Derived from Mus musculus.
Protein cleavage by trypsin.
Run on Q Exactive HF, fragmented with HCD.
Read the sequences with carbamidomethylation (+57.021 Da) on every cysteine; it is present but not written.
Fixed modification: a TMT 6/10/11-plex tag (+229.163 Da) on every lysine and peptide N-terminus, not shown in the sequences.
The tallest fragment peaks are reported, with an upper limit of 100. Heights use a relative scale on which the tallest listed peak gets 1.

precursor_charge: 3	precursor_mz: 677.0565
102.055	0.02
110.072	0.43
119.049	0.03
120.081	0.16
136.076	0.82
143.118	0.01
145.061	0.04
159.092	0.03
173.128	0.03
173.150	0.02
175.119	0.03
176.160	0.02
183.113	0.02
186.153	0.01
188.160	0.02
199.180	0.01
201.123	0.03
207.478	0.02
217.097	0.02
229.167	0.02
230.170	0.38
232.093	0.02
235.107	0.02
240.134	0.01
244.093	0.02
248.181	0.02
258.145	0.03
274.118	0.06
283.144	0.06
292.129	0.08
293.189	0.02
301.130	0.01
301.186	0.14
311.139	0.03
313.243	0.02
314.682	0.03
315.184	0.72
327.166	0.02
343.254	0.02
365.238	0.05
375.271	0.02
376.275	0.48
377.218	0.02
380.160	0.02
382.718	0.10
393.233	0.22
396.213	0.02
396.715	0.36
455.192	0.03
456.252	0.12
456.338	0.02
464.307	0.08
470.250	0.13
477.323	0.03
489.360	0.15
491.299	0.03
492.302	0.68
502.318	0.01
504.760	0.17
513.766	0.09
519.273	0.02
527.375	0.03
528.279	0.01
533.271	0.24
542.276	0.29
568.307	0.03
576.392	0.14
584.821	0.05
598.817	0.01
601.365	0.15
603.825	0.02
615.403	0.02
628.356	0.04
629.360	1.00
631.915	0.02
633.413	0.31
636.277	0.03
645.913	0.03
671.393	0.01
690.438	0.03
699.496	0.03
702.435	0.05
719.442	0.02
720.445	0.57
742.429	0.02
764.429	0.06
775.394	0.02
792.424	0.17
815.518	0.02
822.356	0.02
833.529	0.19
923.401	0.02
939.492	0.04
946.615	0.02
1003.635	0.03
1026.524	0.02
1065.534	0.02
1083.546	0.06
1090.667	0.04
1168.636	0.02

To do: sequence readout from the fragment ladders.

The precursor ion (m/z 677.0565, charge 3+) has a neutral mass of 2028.148 Da.

y ions, from the C-terminus, starting at water plus a proton (19.018):
y1 376.275: +357.257 = K(+229.16)
y2 489.360: +113.085 = L/I
y3 576.392: +87.032 = S
y4 633.413: +57.021 = G
y5 720.445: +87.032 = S
y6 833.529: +113.084 = L/I
y7 946.615: +113.086 = L/I
y8 1003.635: +57.020 = G
y9 1090.667: +87.032 = S
The gap from the last y ion to the whole peptide (MH+) is 938.49, which corresponds to residues not identified by this step

b series, N-terminal residue first, counted from a proton (1.007):
b1 393.233: +392.226 = Y with the terminal +229.16
b2 492.302: +99.069 = V
b3 629.360: +137.058 = H
b4 792.424: +163.064 = Y
b5 939.492: +147.068 = F
b6 1026.524: +87.032 = S
b7 1083.546: +57.022 = G

For the matched peptide, YVHYFSGLLSGSIK, the calculated mass is 2028.145 Da. Note that the steps do not separate L from I.

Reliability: confident
Peaks accounted for: 376.275 [y1]; 489.360 [y2]; 576.392 [y3]; 633.413 [y4]; 720.445 [y5]; 833.529 [y6]; 946.615 [y7]; 1003.635 [y8]; 502.318 [y8^2]; 1090.667 [y9]; 393.233 [b1]; 492.302 [b2]; 629.360 [b3]; 315.184 [b3^2]; 792.424 [b4]; 396.715 [b4^2]; 939.492 [b5]; 470.250 [b5^2]; 1026.524 [b6]; 513.766 [b6^2]; 1083.546 [b7]; 542.276 [b7^2]; 598.817 [b8^2]; 615.403 [y4-H2O]; 702.435 [y5-H2O]; 815.518 [y6-H2O]; 504.760 [b6-H2O^2]; 1065.534 [b7-H2O]; 533.271 [b7-H2O^2]; 365.238 [a1]; 464.307 [a2]; 601.365 [a3]; 764.429 [a4]; 145.061 [SG internal]; 173.128 [LS-CO internal]; 183.113 [LS-H2O internal]; 201.123 [LS internal]; 217.097 [FS-H2O internal]; 232.093 [SGS internal]; 235.107 [FS internal]; 240.134 [SGL-H2O internal]; 258.145 [SGL internal]; 274.118 [FSG-H2O internal]; 283.144 [YF-CO internal]; 292.129 [FSG internal]; 301.130 [HY internal]; 311.139 [YF internal]; 455.192 [YFSG internal]; 110.072 [H immonium]; 120.081 [F immonium]; 136.076 [Y immonium]; 230.170 [whole tag]